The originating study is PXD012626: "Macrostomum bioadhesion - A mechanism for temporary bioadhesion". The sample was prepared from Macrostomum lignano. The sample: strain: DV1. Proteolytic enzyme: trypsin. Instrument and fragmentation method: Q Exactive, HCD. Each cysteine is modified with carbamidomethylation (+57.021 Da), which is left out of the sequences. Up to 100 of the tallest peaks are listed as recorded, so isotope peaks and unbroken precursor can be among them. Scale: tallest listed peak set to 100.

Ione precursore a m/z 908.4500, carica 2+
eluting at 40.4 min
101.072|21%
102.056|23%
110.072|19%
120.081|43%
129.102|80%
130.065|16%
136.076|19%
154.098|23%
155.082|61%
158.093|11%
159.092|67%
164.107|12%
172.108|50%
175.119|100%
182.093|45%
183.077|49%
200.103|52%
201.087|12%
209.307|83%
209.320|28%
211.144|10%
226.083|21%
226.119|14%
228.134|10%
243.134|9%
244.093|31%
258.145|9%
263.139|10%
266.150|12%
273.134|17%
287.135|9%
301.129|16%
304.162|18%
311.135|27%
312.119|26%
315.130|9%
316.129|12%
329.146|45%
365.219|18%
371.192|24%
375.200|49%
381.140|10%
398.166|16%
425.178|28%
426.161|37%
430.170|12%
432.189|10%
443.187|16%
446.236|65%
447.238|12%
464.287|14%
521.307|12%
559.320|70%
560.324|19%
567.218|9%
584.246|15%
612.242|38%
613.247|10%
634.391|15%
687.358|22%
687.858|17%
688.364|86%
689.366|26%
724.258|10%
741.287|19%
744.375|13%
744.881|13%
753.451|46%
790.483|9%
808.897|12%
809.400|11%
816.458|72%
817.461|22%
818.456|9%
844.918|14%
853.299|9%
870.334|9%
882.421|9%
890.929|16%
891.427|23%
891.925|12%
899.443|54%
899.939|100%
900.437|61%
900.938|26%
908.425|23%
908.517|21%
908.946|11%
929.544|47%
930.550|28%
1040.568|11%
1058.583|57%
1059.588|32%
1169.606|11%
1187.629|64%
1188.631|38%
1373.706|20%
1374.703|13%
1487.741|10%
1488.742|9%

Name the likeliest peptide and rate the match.
QAENWEELKELAAER
Certainty: 99%
Other possibilities: none

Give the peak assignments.
101.072 → a1
102.056 → Imm-E
158.093 → y1-NH3
159.092 → Imm-W
172.108 → a2
175.119 → y1
182.093 → b2-H2O
183.077 → b2-NH3
200.103 → b2
201.087 → AE internal
226.083 → EN-H2O internal
243.134 → EL internal
244.093 → EN internal
258.145 → KE internal
273.134 → NW-CO internal
287.135 → y2-NH3
301.129 → NW internal
304.162 → y2
311.135 → b3-H2O
312.119 → b3-NH3
315.130 → AEN internal
316.129 → WE internal
329.146 → b3
375.200 → y3
425.178 → b4-H2O
426.161 → b4-NH3
430.170 → ENW internal
443.187 → b4
446.236 → y4
447.238 → y4 iso1
559.320 → y5
560.324 → y5 iso1
612.242 → b5-NH3
613.247 → b5-NH3 iso1
687.358 → y11^2+
687.858 → y11^2+ iso1
688.364 → y6
689.366 → y6 iso1
741.287 → b6-NH3
744.375 → y12^2+
744.881 → y12^2+ iso1
808.897 → y13^2+
809.400 → y13^2+ iso1
816.458 → y7
817.461 → y7 iso1
870.334 → b7-NH3
899.443 → prec-H2O^2+
899.939 → prec-NH3^2+
900.437 → prec-NH3^2+ iso1
900.938 → prec-NH3^2+ iso2
929.544 → y8
930.550 → y8 iso1
1040.568 → y9-H2O
1058.583 → y9
1059.588 → y9 iso1
1187.629 → y10
1188.631 → y10 iso1
1373.706 → y11
1374.703 → y11 iso1
1487.741 → y12
1488.742 → y12 iso1

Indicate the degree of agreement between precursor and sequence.
Calc. m/z 908.4472, error +3.1 ppm.